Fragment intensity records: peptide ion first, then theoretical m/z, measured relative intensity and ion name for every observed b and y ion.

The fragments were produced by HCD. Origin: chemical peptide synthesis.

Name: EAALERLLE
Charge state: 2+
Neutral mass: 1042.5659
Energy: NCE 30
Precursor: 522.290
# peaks
148.060 <1000> "y1"
659.372 <648> "y5"
843.493 <541> "y7"
772.456 <324> "y6"
261.145 <243> "y2"
201.087 <230> "b2"
530.330 <230> "y4"
272.124 <149> "b3"
896.520 <122> "b8"
670.352 <81> "b6"
386.732 <68> "y6++"
783.436 <68> "b7"
$$$$

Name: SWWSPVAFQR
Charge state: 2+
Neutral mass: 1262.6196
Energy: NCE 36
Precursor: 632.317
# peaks
717.404 <1000> "y6"
990.516 <850> "y8"
804.436 <840> "y7"
274.119 <680> "b2"
521.283 <210> "y4"
175.119 <150> "y1"
359.206 <120> "y6++"
620.352 <100> "y5"
450.246 <70> "y3"
303.178 <40> "y2"
460.198 <40> "b3"
547.230 <20> "b4"
$$$$

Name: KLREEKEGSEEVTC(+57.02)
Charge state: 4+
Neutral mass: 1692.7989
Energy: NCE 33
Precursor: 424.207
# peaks
179.048 <1000> "y1"
658.328 <560> "b11++"
593.807 <160> "b10++"
707.862 <140> "b12++"
280.096 <110> "y2"
439.221 <90> "b11+++"
529.285 <50> "b9++"
656.373 <50> "b5"
457.259 <40> "b7++"
485.769 <30> "b8++"
505.926 <30> "b13+++"
392.737 <20> "b6++"
396.207 <20> "b10+++"
527.330 <20> "b4"
784.468 <20> "b6"
913.510 <20> "b7"
398.287 <10> "b3"
472.244 <10> "b12+++"
$$$$

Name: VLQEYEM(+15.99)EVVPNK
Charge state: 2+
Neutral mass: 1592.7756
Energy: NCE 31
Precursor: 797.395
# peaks
358.208 <1000> "y3"
457.277 <210> "y4"
213.160 <90> "b2"
261.156 <90> "y2"
1124.529 <90> "y9"
1253.572 <90> "y10"
341.218 <70> "b3"
961.466 <70> "y8"
1038.445 <70> "b8"
470.261 <40> "b4"
633.324 <40> "b5"
685.388 <40> "y6"
1137.513 <40> "b9"
147.113 <30> "y1"
832.423 <20> "y7"
1381.630 <20> "y11"
691.319 <10> "y11++"
$$$$

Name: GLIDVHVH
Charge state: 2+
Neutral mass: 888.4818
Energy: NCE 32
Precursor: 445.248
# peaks
606.299 <1000> "y5"
491.272 <460> "y4"
719.383 <460> "y6"
392.204 <420> "y3"
255.145 <410> "y2"
156.077 <340> "y1"
171.113 <340> "b2"
360.195 <230> "y6++"
246.140 <100> "y4++"
303.653 <50> "y5++"
284.197 <40> "b3"
399.224 <30> "b4"
416.737 <20> "y7++"
635.351 <20> "b6"
734.420 <10> "b7"
$$$$

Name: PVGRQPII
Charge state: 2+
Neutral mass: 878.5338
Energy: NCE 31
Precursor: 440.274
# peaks
683.420 <1000> "y6"
782.488 <650> "y7"
318.185 <460> "b6++"
538.310 <440> "b5"
269.658 <370> "b5++"
197.128 <130> "b2"
748.446 <120> "b7"
132.102 <80> "y1"
374.727 <80> "b7++"
410.251 <80> "b4"
342.239 <60> "y3"
245.186 <20> "y2"
254.150 <20> "b3"
626.398 <10> "y5"
635.362 <10> "b6"
$$$$

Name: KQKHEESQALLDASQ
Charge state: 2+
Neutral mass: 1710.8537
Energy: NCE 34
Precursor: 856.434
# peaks
234.108 <1000> "y2"
147.076 <920> "y1"
590.309 <860> "b10++"
533.767 <660> "b9++"
704.365 <410> "b12++"
1066.528 <300> "b9"
1179.612 <290> "b10"
646.852 <230> "b11++"
739.884 <220> "b13++"
783.400 <160> "b14++"
780.400 <150> "b6"
995.490 <140> "b8"
1292.696 <140> "b11"
498.249 <130> "b8++"
305.146 <110> "y3"
385.256 <110> "b3"
651.357 <110> "b5"
257.161 <100> "b2"
867.432 <70> "b7"
1407.723 <70> "b12"
420.173 <60> "y4"
717.378 <60> "y7"
522.315 <50> "b4"
533.257 <50> "y5"
646.341 <50> "y6"
792.387 <50> "y14++"
1478.760 <50> "b13"
$$$$

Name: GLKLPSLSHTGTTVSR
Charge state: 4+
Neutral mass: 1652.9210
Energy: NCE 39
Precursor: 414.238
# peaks
262.151 <1000> "y2"
412.292 <740> "b4"
175.119 <580> "y1"
361.219 <440> "y3"
721.384 <410> "y7"
620.336 <330> "y6"
171.113 <180> "b2"
462.267 <180> "y4"
299.208 <130> "b3"
858.443 <90> "y8"
563.315 <70> "y5"
429.725 <60> "y8++"
945.475 <60> "y9"
573.299 <50> "y11++"
596.377 <40> "b6"
473.241 <30> "y9++"
678.367 <30> "y13++"
181.113 <20> "y3++"
509.345 <20> "b5"
$$$$